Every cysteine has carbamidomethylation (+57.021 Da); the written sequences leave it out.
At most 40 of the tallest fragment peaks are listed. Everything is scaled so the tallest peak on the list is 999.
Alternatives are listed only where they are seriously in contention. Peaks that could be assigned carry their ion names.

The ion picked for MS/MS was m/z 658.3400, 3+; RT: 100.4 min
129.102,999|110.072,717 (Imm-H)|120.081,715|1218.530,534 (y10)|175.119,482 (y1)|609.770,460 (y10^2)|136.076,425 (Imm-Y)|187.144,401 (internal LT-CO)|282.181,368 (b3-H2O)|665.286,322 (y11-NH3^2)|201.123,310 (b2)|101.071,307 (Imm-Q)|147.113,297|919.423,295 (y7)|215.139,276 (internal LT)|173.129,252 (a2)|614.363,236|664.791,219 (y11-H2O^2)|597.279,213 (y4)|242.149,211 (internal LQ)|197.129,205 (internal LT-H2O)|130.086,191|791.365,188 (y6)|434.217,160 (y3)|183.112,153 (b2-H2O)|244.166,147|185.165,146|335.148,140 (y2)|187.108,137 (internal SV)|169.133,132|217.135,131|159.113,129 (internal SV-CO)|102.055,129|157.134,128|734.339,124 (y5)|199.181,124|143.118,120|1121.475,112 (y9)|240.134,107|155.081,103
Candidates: {"LSVLTLQPSDQGHYVCR": "very likely, 90%"}
Calculated monoisotopic mass: 1971.9836 Da; Explained intensity: 66%; Cleavages seen: 10 of 16; Protein's organism: Homo sapiens; Residues the ladder does not order: L1-S2, V3-Q7, S9-D10

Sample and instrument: The sample is from Homo sapiens. Recorded for this sample: material: fibroblast cells; treatment: interleukin 1-beta; extract: nuclear protein fraction; method: data-dependent LC-MS/MS, Q Exactive, label-free. Digestion protease: trypsin. Fragmentation = HCD.